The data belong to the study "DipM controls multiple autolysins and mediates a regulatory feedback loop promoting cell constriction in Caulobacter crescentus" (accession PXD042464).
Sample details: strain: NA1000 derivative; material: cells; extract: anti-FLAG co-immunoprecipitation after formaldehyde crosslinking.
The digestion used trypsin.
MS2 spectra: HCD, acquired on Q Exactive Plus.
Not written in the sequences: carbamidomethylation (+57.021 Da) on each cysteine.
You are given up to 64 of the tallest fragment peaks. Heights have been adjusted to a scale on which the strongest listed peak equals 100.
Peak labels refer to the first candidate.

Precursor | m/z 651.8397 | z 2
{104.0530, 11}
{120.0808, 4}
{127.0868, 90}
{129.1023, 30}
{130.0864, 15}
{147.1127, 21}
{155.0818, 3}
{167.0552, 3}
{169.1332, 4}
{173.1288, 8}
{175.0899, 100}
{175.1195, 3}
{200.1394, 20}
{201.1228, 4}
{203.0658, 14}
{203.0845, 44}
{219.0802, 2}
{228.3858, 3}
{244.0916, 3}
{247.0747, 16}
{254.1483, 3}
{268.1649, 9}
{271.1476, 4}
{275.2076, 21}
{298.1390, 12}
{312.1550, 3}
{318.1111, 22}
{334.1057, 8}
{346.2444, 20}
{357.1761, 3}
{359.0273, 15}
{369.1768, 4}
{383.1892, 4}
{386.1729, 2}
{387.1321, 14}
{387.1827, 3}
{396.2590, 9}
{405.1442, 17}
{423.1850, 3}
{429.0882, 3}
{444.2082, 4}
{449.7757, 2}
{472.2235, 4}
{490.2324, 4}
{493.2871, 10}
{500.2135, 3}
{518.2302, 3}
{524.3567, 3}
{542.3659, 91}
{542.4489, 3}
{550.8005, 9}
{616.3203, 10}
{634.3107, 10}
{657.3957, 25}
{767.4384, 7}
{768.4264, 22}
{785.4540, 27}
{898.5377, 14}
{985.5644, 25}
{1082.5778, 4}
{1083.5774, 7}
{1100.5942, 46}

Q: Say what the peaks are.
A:
147.1127 → y1
275.2076 → y2
346.2444 → y3
542.3659 → y5
657.3957 → y6
785.4540 → y7
898.5377 → y8
449.7757 → y8 2+
985.5644 → y9
493.2871 → y9 2+
1100.5942 → y10
550.8005 → y10 2+
616.3203 → y11 2+
203.0845 → b2
318.1111 → b3
405.1442 → b4
518.2302 → b5
129.1023 → y1-H2O
130.0864 → y1-NH3
767.4384 → y7-H2O
768.4264 → y7-NH3
1082.5778 → y10-H2O
1083.5774 → y10-NH3
387.1321 → b4-H2O
500.2135 → b5-H2O
175.0899 → a2
490.2324 → a5
173.1288 → SL-CO internal
200.1394 → AK internal
201.1228 → SL internal
203.0658 → DS internal
219.0802 → MD-CO internal
244.0916 → QD internal
247.0747 → MD internal
268.1649 → PVA internal
312.1550 → DPV internal
334.1057 → MDS internal
357.1761 → LQD internal
383.1892 → DPVA internal
396.2590 → PVAK internal
444.2082 → DSLQ internal
104.0530 → imm. M

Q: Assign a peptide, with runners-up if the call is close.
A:
* AMDSLQDPVAKK | 99%